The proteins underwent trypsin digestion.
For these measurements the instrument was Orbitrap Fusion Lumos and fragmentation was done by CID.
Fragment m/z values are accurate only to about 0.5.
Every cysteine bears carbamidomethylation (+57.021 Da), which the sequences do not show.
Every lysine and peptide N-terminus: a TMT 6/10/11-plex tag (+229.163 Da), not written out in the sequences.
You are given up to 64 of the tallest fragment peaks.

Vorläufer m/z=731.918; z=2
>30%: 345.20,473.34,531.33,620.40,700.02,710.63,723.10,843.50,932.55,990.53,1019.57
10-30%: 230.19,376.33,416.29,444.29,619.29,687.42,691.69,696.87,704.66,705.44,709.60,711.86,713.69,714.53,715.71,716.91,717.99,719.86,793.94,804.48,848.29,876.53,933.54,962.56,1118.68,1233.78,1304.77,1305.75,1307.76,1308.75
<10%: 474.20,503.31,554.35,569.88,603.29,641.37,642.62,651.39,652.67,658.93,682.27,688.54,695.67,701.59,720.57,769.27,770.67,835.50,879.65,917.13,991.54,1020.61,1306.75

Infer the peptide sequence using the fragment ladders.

Charge 2+ and m/z 731.918 put the neutral mass of the precursor at 1461.821 Da.

In the y series, reading runs from the C-terminus and begins at water plus a proton (19.018):
y1 376.33: +357.31 = K(+229.16)
y2 473.34: +97.01 = P
y3 620.40: +147.06 = F
y5 835.50: +215.10 = possibly N + T, or Q + S
y6 932.55: +97.05 = P
y7 1019.57: +87.02 = S
y8 1118.68: +99.11 = V
Remaining mass between the last y ion and MH+: 344.15 = D with the terminal +229.16

For the b series, read from the N-terminus and start from a proton (1.007):
b1 345.20: +344.19 = D with the terminal +229.16
b2 444.29: +99.09 = V
b3 531.33: +87.04 = S
b 843.50: +312.17 = perhaps R + R
b 990.53: +147.03 = F
Spacing between the final b ion and MH+ minus water: 454.29 = possibly K(+229.16) + P

Result: DVSP<215.10>FPK, incomplete where a mass is shown.

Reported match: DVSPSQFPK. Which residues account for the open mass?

215.10: SQ, 215.091 by calculation
Calculated mass 1461.823 Da; observed 1461.821 Da.

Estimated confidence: very high, 99%
Fragment annotation: 345.20 [b1] | 376.33 [y1] | 416.29 [a2] | 444.29 [b2] | 473.34 [y2] | 474.20 [y2 13C] | 503.31 [a3] | 531.33 [b3] | 620.40 [y3] | 687.42 [a5] | 723.10 [prec-H2O^2] | 835.50 [y5] | 843.50 [b6] | 932.55 [y6] | 933.54 [y6 13C] | 962.56 [a7] | 990.53 [b7] | 991.54 [b7 13C] | 1019.57 [y7] | 1020.61 [y7 13C] | 1118.68 [y8]